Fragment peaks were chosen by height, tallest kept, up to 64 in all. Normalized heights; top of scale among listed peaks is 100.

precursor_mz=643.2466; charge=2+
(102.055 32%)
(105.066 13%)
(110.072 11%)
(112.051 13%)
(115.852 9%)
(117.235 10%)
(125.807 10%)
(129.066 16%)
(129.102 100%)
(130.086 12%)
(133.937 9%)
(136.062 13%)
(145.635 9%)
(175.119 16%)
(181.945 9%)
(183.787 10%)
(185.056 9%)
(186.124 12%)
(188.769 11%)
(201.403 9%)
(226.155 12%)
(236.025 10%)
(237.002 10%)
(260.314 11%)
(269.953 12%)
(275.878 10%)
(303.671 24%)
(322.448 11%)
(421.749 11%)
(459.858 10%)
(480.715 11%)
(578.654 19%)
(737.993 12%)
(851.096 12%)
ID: not identified

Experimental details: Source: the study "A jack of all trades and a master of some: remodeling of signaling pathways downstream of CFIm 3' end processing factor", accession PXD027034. Sample: Homo sapiens. Conditions of this sample: material: cultured cells (cell line). Note that the instrument was Q Exactive HF.